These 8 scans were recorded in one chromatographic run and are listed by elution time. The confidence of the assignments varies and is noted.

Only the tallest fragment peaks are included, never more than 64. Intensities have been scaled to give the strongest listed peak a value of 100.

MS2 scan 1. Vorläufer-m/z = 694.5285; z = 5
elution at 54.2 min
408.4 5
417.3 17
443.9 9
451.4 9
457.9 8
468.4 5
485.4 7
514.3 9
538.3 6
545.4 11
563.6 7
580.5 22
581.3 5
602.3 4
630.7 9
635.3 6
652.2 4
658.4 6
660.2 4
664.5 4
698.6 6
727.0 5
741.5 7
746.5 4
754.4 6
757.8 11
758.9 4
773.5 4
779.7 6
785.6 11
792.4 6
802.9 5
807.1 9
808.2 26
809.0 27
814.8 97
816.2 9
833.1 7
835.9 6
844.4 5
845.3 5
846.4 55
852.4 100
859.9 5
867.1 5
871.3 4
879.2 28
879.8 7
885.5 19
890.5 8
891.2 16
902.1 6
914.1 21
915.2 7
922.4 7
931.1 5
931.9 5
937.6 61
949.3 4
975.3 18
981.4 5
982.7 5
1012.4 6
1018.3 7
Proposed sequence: no confident match

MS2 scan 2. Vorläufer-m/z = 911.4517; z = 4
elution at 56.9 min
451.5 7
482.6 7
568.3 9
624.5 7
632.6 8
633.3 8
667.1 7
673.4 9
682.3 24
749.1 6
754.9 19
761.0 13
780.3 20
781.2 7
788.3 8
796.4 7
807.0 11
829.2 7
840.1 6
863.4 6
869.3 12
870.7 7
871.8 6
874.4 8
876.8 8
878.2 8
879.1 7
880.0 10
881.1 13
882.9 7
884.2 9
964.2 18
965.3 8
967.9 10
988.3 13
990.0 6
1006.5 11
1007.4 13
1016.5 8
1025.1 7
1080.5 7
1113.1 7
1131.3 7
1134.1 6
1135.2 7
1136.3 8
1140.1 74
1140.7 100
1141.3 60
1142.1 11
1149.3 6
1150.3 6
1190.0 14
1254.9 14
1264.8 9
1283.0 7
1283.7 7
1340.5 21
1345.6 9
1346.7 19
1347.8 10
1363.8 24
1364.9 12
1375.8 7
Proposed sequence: (itraq8)-M(ox)NTLLANGEVPGLFEGDEYATLM(ox)TQC(cam)K(itraq8), probable
Modifications: an iTRAQ 8-plex tag on the N-terminus, oxidation on M1, oxidation on M23, carbamidomethylation on C26 and an iTRAQ 8-plex tag on K27
Molecular formula: C143[13C]14H252N38[15N]2O52S3
Explained intensity: 28%
Peaks accounted for:
451.5 7 [unassigned]
482.6 7 [unassigned]
568.3 9 [b_8(2+)]
624.5 7 [unassigned]
632.6 8 [unassigned]
633.3 8 [unassigned]
667.1 7 [b_3]
673.4 9 [unassigned]
682.3 24 [unassigned]
749.1 6 [unassigned]
754.9 19 [unassigned]
761.0 13 [unassigned]
780.3 20 [b_4]
781.2 7 [b_4 M+1]
788.3 8 [unassigned]
796.4 7 [unassigned]
807.0 11 [b_13-H2O(2+)]
829.2 7 [unassigned]
840.1 6 [unassigned]
863.4 6 [unassigned]
869.3 12 [unassigned]
870.7 7 [unassigned]
871.8 6 [unassigned]
874.4 8 [unassigned]
876.8 8 [unassigned]
878.2 8 [unassigned]
879.1 7 [unassigned]
880.0 10 [unassigned]
881.1 13 [unassigned]
882.9 7 [unassigned]
884.2 9 [unassigned]
964.2 18 [unassigned]
965.3 8 [unassigned]
967.9 10 [unassigned]
988.3 13 [unassigned]
990.0 6 [unassigned]
1006.5 11 [unassigned]
1007.4 13 [y_14(2+)]
1016.5 8 [unassigned]
1025.1 7 [unassigned]
1080.5 7 [unassigned]
1113.1 7 [unassigned]
1131.3 7 [unassigned]
1134.1 6 [unassigned]
1135.2 7 [unassigned]
1136.3 8 [unassigned]
1140.1 74 [unassigned]
1140.7 100 [y_17(2+)]
1141.3 60 [unassigned]
1142.1 11 [unassigned]
1149.3 6 [unassigned]
1150.3 6 [unassigned]
1190.0 14 [y_18(2+)]
1254.9 14 [y_19(2+)]
1264.8 9 [unassigned]
1283.0 7 [y_20(2+)]
1283.7 7 [unassigned]
1340.5 21 [y_21(2+)]
1345.6 9 [b_10-H2O]
1346.7 19 [unassigned]
1347.8 10 [unassigned]
1363.8 24 [unassigned]
1364.9 12 [unassigned]
1375.8 7 [y_22(2+)]

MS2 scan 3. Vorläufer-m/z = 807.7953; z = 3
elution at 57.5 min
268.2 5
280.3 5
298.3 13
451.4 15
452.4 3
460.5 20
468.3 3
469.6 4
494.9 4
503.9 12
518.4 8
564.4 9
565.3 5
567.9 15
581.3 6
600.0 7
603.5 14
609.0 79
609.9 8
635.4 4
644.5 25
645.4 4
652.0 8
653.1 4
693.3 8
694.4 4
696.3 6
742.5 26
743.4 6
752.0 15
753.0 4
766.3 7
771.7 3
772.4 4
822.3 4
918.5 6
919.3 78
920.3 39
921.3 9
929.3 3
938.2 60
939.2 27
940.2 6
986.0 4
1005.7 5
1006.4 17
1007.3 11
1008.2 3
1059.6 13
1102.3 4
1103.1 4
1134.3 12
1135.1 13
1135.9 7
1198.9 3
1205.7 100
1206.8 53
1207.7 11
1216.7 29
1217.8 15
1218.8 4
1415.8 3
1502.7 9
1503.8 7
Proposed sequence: (itraq8)-YIDLEPVAPLSPEELK(itraq8), secure
Modifications: an iTRAQ 8-plex tag on the N-terminus and an iTRAQ 8-plex tag on K16
Molecular formula: C98[13C]14H181N23[15N]2O33
Explained intensity: 80%
Peaks accounted for:
268.2 5 [unassigned]
280.3 5 [unassigned]
298.3 13 [unassigned]
451.4 15 [y_1]
452.4 3 [y_1 M+1]
460.5 20 [y_5(2+)]
468.3 3 [b_1]
469.6 4 [unassigned]
494.9 4 [unassigned]
503.9 12 [y_6(2+)]
518.4 8 [unassigned]
564.4 9 [y_2]
565.3 5 [unassigned]
567.9 15 [b_7(2+)]
581.3 6 [b_2]
600.0 7 [unassigned]
603.5 14 [b_8(2+)]
609.0 79 [y_8(2+)]
609.9 8 [unassigned]
635.4 4 [y_9-H2O(2+)]
644.5 25 [y_9(2+)]
645.4 4 [unassigned]
652.0 8 [b_9(2+)]
653.1 4 [unassigned]
693.3 8 [y_3]
694.4 4 [y_3 M+1]
696.3 6 [b_3]
742.5 26 [y_11(2+)]
743.4 6 [unassigned]
752.0 15 [b_11(2+)]
753.0 4 [unassigned]
766.3 7 [unassigned]
771.7 3 [unassigned]
772.4 4 [unassigned]
822.3 4 [y_4]
918.5 6 [unassigned]
919.3 78 [y_5]
920.3 39 [y_5 M+1]
921.3 9 [unassigned]
929.3 3 [unassigned]
938.2 60 [b_5]
939.2 27 [b_5 M+1]
940.2 6 [unassigned]
986.0 4 [b_15(2+)]
1005.7 5 [unassigned]
1006.4 17 [y_6]
1007.3 11 [y_6 M+1]
1008.2 3 [unassigned]
1059.6 13 [unassigned]
1102.3 4 [unassigned]
1103.1 4 [unassigned]
1134.3 12 [b_7]
1135.1 13 [unassigned]
1135.9 7 [unassigned]
1198.9 3 [unassigned]
1205.7 100 [b_8]
1206.8 53 [b_8 M+1]
1207.7 11 [unassigned]
1216.7 29 [y_8]
1217.8 15 [y_8 M+1]
1218.8 4 [unassigned]
1415.8 3 [b_10]
1502.7 9 [b_11]
1503.8 7 [b_11 M+1]

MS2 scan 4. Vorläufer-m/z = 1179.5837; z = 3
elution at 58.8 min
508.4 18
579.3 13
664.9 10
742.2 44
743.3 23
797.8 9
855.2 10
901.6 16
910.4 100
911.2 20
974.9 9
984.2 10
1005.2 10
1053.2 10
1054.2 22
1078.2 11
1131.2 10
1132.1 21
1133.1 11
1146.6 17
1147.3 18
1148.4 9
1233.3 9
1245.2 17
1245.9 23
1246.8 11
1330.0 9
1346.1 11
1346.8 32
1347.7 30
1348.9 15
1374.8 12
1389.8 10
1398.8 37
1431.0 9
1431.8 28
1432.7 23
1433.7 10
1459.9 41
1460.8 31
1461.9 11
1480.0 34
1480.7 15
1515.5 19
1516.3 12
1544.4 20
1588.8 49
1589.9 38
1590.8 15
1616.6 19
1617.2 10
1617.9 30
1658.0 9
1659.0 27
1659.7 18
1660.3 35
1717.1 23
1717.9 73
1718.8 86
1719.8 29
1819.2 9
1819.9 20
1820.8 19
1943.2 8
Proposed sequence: (itraq8)-LM(ox)FEYQTLLEEPQYGENM(ox)EIYAGK(itraq8), secure
Modifications: an iTRAQ 8-plex tag on the N-terminus, oxidation on M2, oxidation on M18 and an iTRAQ 8-plex tag on K24
Molecular formula: C145[13C]14H242N34[15N]2O50S2
Explained intensity: 58%
Peaks accounted for:
508.4 18 [y_2]
579.3 13 [y_3]
664.9 10 [unassigned]
742.2 44 [y_4]
743.3 23 [y_4 M+1]
797.8 9 [unassigned]
855.2 10 [unassigned]
901.6 16 [y_13-H2O(2+)]
910.4 100 [y_13(2+)]
911.2 20 [unassigned]
974.9 9 [y_14(2+)]
984.2 10 [unassigned]
1005.2 10 [unassigned]
1053.2 10 [unassigned]
1054.2 22 [unassigned]
1078.2 11 [unassigned]
1131.2 10 [unassigned]
1132.1 21 [unassigned]
1133.1 11 [unassigned]
1146.6 17 [b_16(2+)]
1147.3 18 [unassigned]
1148.4 9 [unassigned]
1233.3 9 [unassigned]
1245.2 17 [unassigned]
1245.9 23 [y_8]
1246.8 11 [y_8 M+1]
1330.0 9 [unassigned]
1346.1 11 [unassigned]
1346.8 32 [b_8]
1347.7 30 [b_8 M+1]
1348.9 15 [unassigned]
1374.8 12 [y_9]
1389.8 10 [unassigned]
1398.8 37 [unassigned]
1431.0 9 [unassigned]
1431.8 28 [y_10]
1432.7 23 [y_10 M+1]
1433.7 10 [unassigned]
1459.9 41 [b_9]
1460.8 31 [b_9 M+1]
1461.9 11 [unassigned]
1480.0 34 [b_21(2+)]
1480.7 15 [unassigned]
1515.5 19 [b_22(2+)]
1516.3 12 [unassigned]
1544.4 20 [unassigned]
1588.8 49 [b_10]
1589.9 38 [b_10 M+1]
1590.8 15 [unassigned]
1616.6 19 [unassigned]
1617.2 10 [unassigned]
1617.9 30 [unassigned]
1658.0 9 [unassigned]
1659.0 27 [unassigned]
1659.7 18 [unassigned]
1660.3 35 [unassigned]
1717.1 23 [unassigned]
1717.9 73 [b_11]
1718.8 86 [b_11 M+1]
1719.8 29 [unassigned]
1819.2 9 [unassigned]
1819.9 20 [y_13]
1820.8 19 [y_13 M+1]
1943.2 8 [b_13]

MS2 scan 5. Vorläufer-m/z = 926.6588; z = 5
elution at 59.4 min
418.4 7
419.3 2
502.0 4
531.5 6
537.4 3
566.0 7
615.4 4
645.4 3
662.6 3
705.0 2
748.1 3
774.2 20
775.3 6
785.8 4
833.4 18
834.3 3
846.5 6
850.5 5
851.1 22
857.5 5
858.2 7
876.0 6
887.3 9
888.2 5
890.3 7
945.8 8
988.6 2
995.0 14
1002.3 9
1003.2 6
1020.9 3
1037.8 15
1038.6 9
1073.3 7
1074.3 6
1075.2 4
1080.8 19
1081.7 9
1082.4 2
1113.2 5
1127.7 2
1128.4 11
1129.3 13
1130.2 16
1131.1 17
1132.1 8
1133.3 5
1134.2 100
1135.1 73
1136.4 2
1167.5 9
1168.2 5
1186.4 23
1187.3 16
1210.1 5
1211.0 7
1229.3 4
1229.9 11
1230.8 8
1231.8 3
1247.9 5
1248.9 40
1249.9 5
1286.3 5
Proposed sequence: (itraq8)-ILNEIDAGVC(cam)EEM(ox)TYSEIEQRYPEEFALRDQEK(itraq8), secure
Modifications: an iTRAQ 8-plex tag on the N-terminus, carbamidomethylation on C10, oxidation on M13 and an iTRAQ 8-plex tag on K33
Molecular formula: C186[13C]14H314N50[15N]2O69S2
Explained intensity: 36%
Peaks accounted for:
418.4 7 [unassigned]
419.3 2 [unassigned]
502.0 4 [unassigned]
531.5 6 [unassigned]
537.4 3 [unassigned]
566.0 7 [unassigned]
615.4 4 [unassigned]
645.4 3 [unassigned]
662.6 3 [unassigned]
705.0 2 [unassigned]
748.1 3 [unassigned]
774.2 20 [b_4]
775.3 6 [b_4 M+1]
785.8 4 [unassigned]
833.4 18 [y_11(2+)]
834.3 3 [unassigned]
846.5 6 [unassigned]
850.5 5 [unassigned]
851.1 22 [unassigned]
857.5 5 [unassigned]
858.2 7 [unassigned]
876.0 6 [unassigned]
887.3 9 [b_5]
888.2 5 [b_5 M+1]
890.3 7 [unassigned]
945.8 8 [y_20(3+)]
988.6 2 [unassigned]
995.0 14 [y_21(3+)]
1002.3 9 [b_6]
1003.2 6 [b_6 M+1]
1020.9 3 [unassigned]
1037.8 15 [y_22(3+)]
1038.6 9 [unassigned]
1073.3 7 [unassigned]
1074.3 6 [unassigned]
1075.2 4 [unassigned]
1080.8 19 [y_23(3+)]
1081.7 9 [unassigned]
1082.4 2 [unassigned]
1113.2 5 [unassigned]
1127.7 2 [unassigned]
1128.4 11 [unassigned]
1129.3 13 [unassigned]
1130.2 16 [b_8]
1131.1 17 [unassigned]
1132.1 8 [unassigned]
1133.3 5 [unassigned]
1134.2 100 [y_24(3+)]
1135.1 73 [unassigned]
1136.4 2 [unassigned]
1167.5 9 [unassigned]
1168.2 5 [unassigned]
1186.4 23 [unassigned]
1187.3 16 [unassigned]
1210.1 5 [unassigned]
1211.0 7 [unassigned]
1229.3 4 [unassigned]
1229.9 11 [unassigned]
1230.8 8 [unassigned]
1231.8 3 [unassigned]
1247.9 5 [unassigned]
1248.9 40 [unassigned]
1249.9 5 [unassigned]
1286.3 5 [unassigned]

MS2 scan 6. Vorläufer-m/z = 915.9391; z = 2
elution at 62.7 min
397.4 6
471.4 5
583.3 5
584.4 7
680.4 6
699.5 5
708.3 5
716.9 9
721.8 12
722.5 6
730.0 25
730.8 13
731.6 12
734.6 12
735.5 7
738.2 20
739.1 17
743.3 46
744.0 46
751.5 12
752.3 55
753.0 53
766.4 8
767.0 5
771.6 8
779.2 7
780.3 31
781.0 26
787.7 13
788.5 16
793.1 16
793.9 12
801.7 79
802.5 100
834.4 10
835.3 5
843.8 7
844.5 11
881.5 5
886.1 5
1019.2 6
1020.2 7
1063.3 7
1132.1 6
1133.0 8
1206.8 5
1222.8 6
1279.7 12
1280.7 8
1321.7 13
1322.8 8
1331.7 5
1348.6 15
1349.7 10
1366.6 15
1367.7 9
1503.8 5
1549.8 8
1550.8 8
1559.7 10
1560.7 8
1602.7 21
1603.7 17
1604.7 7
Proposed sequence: none found

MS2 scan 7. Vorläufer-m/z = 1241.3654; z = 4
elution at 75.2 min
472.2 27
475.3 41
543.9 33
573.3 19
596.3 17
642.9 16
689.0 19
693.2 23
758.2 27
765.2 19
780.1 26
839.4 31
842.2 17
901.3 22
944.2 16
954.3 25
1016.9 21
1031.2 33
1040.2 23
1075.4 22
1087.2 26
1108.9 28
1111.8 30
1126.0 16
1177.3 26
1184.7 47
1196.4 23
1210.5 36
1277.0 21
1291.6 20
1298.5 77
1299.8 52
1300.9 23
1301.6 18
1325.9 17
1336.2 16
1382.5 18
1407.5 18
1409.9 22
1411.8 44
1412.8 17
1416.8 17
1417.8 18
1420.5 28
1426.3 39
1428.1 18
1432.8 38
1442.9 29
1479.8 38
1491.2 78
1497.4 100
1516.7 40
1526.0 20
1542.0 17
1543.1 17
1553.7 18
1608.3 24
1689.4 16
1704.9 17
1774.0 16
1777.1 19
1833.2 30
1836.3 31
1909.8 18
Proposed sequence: no peptide assigned

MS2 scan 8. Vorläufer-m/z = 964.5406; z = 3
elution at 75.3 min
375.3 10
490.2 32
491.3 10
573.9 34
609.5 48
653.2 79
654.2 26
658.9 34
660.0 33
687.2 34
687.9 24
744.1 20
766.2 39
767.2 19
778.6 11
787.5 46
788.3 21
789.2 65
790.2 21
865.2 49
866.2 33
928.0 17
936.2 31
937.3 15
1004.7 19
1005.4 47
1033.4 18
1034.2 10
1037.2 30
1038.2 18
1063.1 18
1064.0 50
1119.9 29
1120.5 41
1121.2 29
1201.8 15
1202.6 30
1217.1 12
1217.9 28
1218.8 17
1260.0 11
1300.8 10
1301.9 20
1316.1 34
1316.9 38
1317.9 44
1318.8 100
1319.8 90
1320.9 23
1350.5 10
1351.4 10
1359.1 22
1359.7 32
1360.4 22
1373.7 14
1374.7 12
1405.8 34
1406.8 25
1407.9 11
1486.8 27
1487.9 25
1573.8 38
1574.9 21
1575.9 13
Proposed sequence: (itraq8)-ELLEPM(ox)LAVGLSPALTAVLYDLSR, secure
Modifications: an iTRAQ 8-plex tag on the N-terminus and oxidation on M6
Molecular formula: C124[13C]7H219N30[15N]O39S
Explained intensity: 51%
Peaks accounted for:
375.3 10 [y_3]
490.2 32 [y_4]
491.3 10 [y_4 M+1]
573.9 34 [unassigned]
609.5 48 [unassigned]
653.2 79 [y_5]
654.2 26 [y_5 M+1]
658.9 34 [unassigned]
660.0 33 [unassigned]
687.2 34 [unassigned]
687.9 24 [unassigned]
744.1 20 [unassigned]
766.2 39 [y_6]
767.2 19 [y_6 M+1]
778.6 11 [b_12-H2O(2+)]
787.5 46 [b_12(2+)]
788.3 21 [unassigned]
789.2 65 [b_4]
790.2 21 [b_4 M+1]
865.2 49 [y_7]
866.2 33 [y_7 M+1]
928.0 17 [b_15(2+)]
936.2 31 [y_8]
937.3 15 [y_8 M+1]
1004.7 19 [unassigned]
1005.4 47 [unassigned]
1033.4 18 [b_6]
1034.2 10 [b_6 M+1]
1037.2 30 [y_9]
1038.2 18 [y_9 M+1]
1063.1 18 [unassigned]
1064.0 50 [b_18(2+)]
1119.9 29 [unassigned]
1120.5 41 [b_19(2+)]
1121.2 29 [unassigned]
1201.8 15 [b_20(2+)]
1202.6 30 [unassigned]
1217.1 12 [unassigned]
1217.9 28 [unassigned]
1218.8 17 [unassigned]
1260.0 11 [unassigned]
1300.8 10 [unassigned]
1301.9 20 [unassigned]
1316.1 34 [b_22(2+)]
1316.9 38 [unassigned]
1317.9 44 [unassigned]
1318.8 100 [unassigned]
1319.8 90 [unassigned]
1320.9 23 [unassigned]
1350.5 10 [unassigned]
1351.4 10 [unassigned]
1359.1 22 [unassigned]
1359.7 32 [b_23(2+)]
1360.4 22 [unassigned]
1373.7 14 [b_10]
1374.7 12 [b_10 M+1]
1405.8 34 [y_13]
1406.8 25 [y_13 M+1]
1407.9 11 [unassigned]
1486.8 27 [b_11]
1487.9 25 [b_11 M+1]
1573.8 38 [b_12]
1574.9 21 [b_12 M+1]
1575.9 13 [unassigned]

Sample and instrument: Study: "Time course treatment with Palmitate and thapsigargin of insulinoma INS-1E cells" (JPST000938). The sample analysed here came from Rattus rattus. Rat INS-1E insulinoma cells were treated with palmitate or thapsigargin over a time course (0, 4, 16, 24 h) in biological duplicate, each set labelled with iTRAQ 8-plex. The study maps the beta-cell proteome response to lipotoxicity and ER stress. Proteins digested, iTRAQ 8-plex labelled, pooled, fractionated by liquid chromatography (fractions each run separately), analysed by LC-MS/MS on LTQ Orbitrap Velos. The sample: material: INS-1E insulinoma cells; strain: INS-1E. Proteolytic enzyme: trypsin. Instrument: LTQ Orbitrap Velos (fragmentation by CID). MS2 resolution: low (0.5 m/z tolerance).